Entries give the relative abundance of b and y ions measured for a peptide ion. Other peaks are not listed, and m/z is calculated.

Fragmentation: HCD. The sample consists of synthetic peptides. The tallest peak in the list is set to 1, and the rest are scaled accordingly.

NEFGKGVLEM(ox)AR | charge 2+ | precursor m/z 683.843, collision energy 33
<peaks>
175.1190 [0.14] "y1"
244.0928 [1.00] "b2"
246.1561 [0.06] "y2"
391.1612 [0.38] "b3"
393.1915 [0.09] "y3"
448.1827 [0.09] "b4"
460.2551 [0.18] "y8^2+"
488.7658 [0.15] "y9^2+"
522.2341 [0.15] "y4"
562.3000 [0.54] "y10^2+"
576.2776 [0.03] "b5"
626.8214 [0.08] "y11^2+"
633.2991 [0.07] "b6"
635.3181 [0.36] "y5"
732.3675 [0.06] "b7"
734.3865 [0.15] "y6"
791.4080 [0.87] "y7"
845.4516 [0.03] "b8"
919.5030 [0.12] "y8"
974.4942 [0.02] "b9"
976.5244 [0.39] "y9"
1123.5929 [0.16] "y10"
</peaks>

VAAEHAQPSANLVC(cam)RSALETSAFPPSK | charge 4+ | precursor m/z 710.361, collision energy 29
<peaks>
147.1128 [0.20] "y1"
171.1128 [0.21] "b2"
242.1499 [0.10] "b3"
331.1976 [0.17] "y3"
367.1976 [0.06] "y7^2+"
371.1925 [0.06] "b4"
428.2504 [1.00] "y4"
538.7596 [0.08] "b11^2+"
575.3188 [0.25] "y5"
579.2885 [0.13] "b6"
588.2933 [0.08] "b17^3+"
588.3101 [0.08] "y16^3+"
595.3016 [0.26] "b12^2+"
646.3559 [0.22] "y6"
695.8699 [0.08] "y13^2+"
707.3471 [0.58] "b7"
733.3879 [0.24] "y7"
775.8852 [0.21] "y14^2+"
823.4166 [0.12] "y23^3+"
825.4194 [0.53] "y15^2+"
834.4356 [0.29] "y8"
846.4177 [0.14] "b16^2+"
866.4307 [0.10] "y24^3+"
881.9363 [0.29] "b17^2+"
891.4319 [0.15] "b9"
913.7888 [0.13] "y26^3+"
938.4783 [0.16] "b18^2+"
938.9829 [0.35] "y17^2+"
962.4690 [0.09] "b10"
963.4782 [0.17] "y9"
974.5015 [0.22] "y18^2+"
1002.9996 [0.20] "b19^2+"
1066.5438 [0.15] "y20^2+"
1076.5120 [0.21] "b11"
1130.5731 [0.07] "y21^2+"
</peaks>

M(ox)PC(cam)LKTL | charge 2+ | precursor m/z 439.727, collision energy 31
<peaks>
132.1019 [0.68] "y1"
233.1496 [1.00] "y2"
245.0954 [0.22] "b2"
317.6833 [0.03] "y5^2+"
361.2445 [0.38] "y3"
366.2097 [0.83] "y6^2+"
374.1800 [0.13] "b6^2+"
405.1261 [0.27] "b3"
474.3286 [0.25] "y4"
518.2101 [0.18] "b4"
634.3593 [0.40] "y5"
646.3051 [0.12] "b5"
731.4120 [0.49] "y6"
747.3528 [0.13] "b6"
</peaks>

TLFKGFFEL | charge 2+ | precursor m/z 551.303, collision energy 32
<peaks>
132.1019 [1.00] "y1"
215.1390 [0.57] "b2"
261.1445 [0.09] "y2"
694.3923 [0.29] "b6"
740.3978 [0.30] "y6"
841.4607 [0.25] "b7"
887.4662 [0.90] "y7"
970.5033 [0.18] "b8"
</peaks>

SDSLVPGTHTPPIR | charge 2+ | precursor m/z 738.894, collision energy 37
<peaks>
175.1190 [0.07] "y1"
203.0663 [0.14] "b2"
290.0983 [0.38] "b3"
385.2558 [0.02] "y3"
403.1823 [0.11] "b4"
411.2350 [0.01] "y7^2+"
439.7458 [0.01] "y8^2+"
482.3085 [0.27] "y4"
488.2722 [0.13] "y9^2+"
502.2508 [0.02] "b5"
537.8063 [0.02] "y10^2+"
583.3562 [0.10] "y5"
720.4152 [0.05] "y6"
757.3727 [0.01] "b8"
821.4628 [0.01] "y7"
878.4843 [0.07] "y8"
975.5370 [1.00] "y9"
1074.6055 [0.07] "y10"
1187.6896 [0.01] "y11"
</peaks>

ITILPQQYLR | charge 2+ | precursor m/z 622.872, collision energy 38
<peaks>
175.1190 [0.31] "y1"
215.1390 [0.42] "b2"
288.2030 [0.04] "y2"
328.2231 [0.04] "b3"
402.7218 [0.16] "y6^2+"
451.2664 [0.03] "y3"
579.3250 [0.10] "y4"
707.3835 [0.09] "y5"
804.4363 [1.00] "y6"
917.5203 [0.22] "y7"
1030.6044 [0.16] "y8"
1131.6521 [0.06] "y9"
</peaks>

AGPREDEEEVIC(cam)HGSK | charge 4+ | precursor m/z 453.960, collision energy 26
<peaks>
129.0659 [0.34] "b2"
147.1128 [0.39] "y1"
291.1663 [0.13] "y3"
294.6316 [0.13] "y5^2+"
351.1736 [0.44] "y6^2+"
378.1696 [0.05] "b7^2+"
400.7078 [0.45] "y7^2+"
428.2252 [0.23] "y4"
442.6909 [0.17] "b8^2+"
465.2291 [0.27] "y8^2+"
507.2122 [0.06] "b9^2+"
529.7504 [0.17] "y9^2+"
529.9071 [0.14] "y13^3+"
556.2424 [0.37] "b15^3+"
562.2580 [1.00] "y14^3+"
588.2559 [0.66] "y5"
594.2717 [0.16] "y10^2+"
626.2892 [0.17] "b6"
701.3399 [0.75] "y6"
755.3318 [0.25] "b7"
800.4083 [0.22] "y7"
884.3745 [0.05] "b8"
929.4509 [0.07] "y8"
1013.4171 [0.06] "b9"
</peaks>

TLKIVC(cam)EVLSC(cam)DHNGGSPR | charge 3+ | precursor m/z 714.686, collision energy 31
<peaks>
175.1190 [0.16] "y1"
215.1390 [0.20] "b2"
272.1717 [0.11] "y2"
343.2340 [0.19] "b3"
359.2037 [0.03] "y3"
362.6779 [0.18] "y7^2+"
416.2252 [0.04] "y4"
456.3181 [0.50] "b4"
473.2467 [0.24] "y5"
500.2067 [0.04] "y9^2+"
543.7227 [0.28] "y10^2+"
555.3865 [0.14] "b5"
587.2896 [0.33] "y6"
600.2647 [0.23] "y11^2+"
649.7990 [0.18] "y12^2+"
724.3485 [0.30] "y7"
794.3356 [0.65] "y14^2+"
843.8698 [1.00] "y15^2+"
900.4118 [0.50] "y16^2+"
943.5281 [0.09] "b8"
964.4593 [0.33] "y17^2+"
999.4061 [0.20] "y9"
1086.4381 [0.47] "y10"
1199.5222 [0.31] "y11"
1298.5906 [0.04] "y12"
1427.6332 [0.04] "y13"
</peaks>